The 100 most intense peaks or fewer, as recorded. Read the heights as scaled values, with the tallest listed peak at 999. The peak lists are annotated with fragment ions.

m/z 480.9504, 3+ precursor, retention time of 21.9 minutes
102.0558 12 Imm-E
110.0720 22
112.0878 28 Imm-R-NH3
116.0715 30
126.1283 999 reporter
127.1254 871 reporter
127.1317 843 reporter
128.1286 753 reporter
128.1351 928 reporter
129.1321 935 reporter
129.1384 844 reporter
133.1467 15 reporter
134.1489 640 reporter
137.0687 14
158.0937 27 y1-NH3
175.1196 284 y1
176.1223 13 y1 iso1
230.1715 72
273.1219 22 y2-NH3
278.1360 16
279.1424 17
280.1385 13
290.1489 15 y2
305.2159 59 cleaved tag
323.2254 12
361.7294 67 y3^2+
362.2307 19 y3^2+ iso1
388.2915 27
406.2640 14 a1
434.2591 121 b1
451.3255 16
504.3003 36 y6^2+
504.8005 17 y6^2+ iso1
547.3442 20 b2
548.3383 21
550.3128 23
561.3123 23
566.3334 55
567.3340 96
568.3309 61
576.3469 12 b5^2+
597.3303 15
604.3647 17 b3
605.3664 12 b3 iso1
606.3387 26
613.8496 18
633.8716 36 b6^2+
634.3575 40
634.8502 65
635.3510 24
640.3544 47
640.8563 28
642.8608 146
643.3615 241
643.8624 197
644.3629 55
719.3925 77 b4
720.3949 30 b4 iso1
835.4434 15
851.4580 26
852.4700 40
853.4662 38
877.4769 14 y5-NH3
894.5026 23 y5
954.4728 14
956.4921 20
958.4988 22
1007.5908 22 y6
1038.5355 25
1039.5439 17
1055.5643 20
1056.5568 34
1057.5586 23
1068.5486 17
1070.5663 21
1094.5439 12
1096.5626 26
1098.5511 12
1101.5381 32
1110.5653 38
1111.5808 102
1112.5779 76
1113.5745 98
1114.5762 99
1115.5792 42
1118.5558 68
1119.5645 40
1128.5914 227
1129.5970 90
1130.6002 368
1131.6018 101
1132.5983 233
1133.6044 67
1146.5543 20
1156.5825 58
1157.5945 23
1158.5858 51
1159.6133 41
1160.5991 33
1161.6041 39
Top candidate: (+304.21)-EIGDK(+304.21)DR
P(correct): 0.99
Molecular formula: C49[13C]14H107N13[15N]4O20; Calculated mass: 1439.8229 Da; Precursor mass error: +4.5 ppm; Matched intensity: 68%; Bond coverage: 6 of 6; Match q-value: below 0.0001; Stretches of unproven order: none

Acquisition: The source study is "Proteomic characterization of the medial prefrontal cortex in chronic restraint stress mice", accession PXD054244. Species sampled: Mus musculus. Sample conditions: material: medial prefrontal cortex. Proteins were digested with trypsin. Which instrument? Orbitrap Fusion Lumos.